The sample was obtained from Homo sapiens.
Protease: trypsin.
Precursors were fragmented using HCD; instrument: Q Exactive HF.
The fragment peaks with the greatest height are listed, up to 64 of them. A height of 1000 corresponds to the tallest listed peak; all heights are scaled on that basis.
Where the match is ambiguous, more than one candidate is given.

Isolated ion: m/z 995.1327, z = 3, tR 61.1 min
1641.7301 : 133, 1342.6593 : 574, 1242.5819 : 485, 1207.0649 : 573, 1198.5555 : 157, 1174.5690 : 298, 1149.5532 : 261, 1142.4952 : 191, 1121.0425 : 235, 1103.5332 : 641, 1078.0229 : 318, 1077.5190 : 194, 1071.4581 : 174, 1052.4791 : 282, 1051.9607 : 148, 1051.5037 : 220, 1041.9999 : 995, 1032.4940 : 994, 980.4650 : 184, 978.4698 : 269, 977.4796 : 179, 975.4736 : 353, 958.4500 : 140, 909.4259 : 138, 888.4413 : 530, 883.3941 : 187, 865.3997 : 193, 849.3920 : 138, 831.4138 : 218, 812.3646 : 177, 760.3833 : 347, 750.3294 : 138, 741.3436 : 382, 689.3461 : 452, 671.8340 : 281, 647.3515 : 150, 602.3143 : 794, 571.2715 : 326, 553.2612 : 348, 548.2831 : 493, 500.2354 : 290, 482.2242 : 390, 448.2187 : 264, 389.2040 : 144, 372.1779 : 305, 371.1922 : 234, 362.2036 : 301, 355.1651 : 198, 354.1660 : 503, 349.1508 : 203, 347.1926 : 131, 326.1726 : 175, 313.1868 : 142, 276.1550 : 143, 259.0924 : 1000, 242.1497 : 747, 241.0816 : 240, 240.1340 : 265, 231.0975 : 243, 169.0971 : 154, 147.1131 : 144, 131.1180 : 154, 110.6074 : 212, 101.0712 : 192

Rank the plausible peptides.
EELQAN[Deamidated]GSAPAADKEEPAAAGSGAASPSAAEK, probability 98%

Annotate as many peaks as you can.
| m/z | ion |
|---|---|
| 259.0924 | b2 |
| 1041.9999 | y23++ |
| 1032.4940 | y12 |
| 602.3143 | y6 |
| 242.1497 | int. LQ |
| 1103.5332 | y13 |
| 1342.6593 | y16 |
| 1207.0649 | y27++ |
| 888.4413 | y10 |
| 354.1660 | b3-H2O |
| 1242.5819 | y28++ |
| 689.3461 | y7 |
| 482.2242 | b4-H2O |
| 975.4736 | y11 |
| 553.2612 | b5-H2O |
| 760.3833 | y8 |
| 571.2715 | b5 |
| 1078.0229 | y24++ isotope |
| 372.1779 | b3 |
| 1174.5690 | y14 |
| 500.2354 | b4 |
| 671.8340 | y16++ |
| 240.1340 | int. APA |
| 1149.5532 | y26++ |
| 231.0975 | a2 |
| 241.0816 | b2-H2O |
| 1121.0425 | y25++ |
| 371.1922 | int. ELQ |
| 831.4138 | y9 |
| 1077.5190 | y24++ |
| 101.0712 | imm Q |
| 812.3646 | b16-H2O++ |
| 1198.5555 | y27-NH3++ |
| 169.0971 | int. AP |
| 147.1131 | y1 |
| 276.1550 | y2 |
| 313.1868 | int. LQA |
| 958.4500 | y11-NH3 |
| 1641.7301 | b16 |
| 347.1926 | y3 |

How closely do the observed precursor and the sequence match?
m/z calculated: 995.1303. Resulting error: +2.4 ppm.

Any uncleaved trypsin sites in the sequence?
1 left uncut: after K14.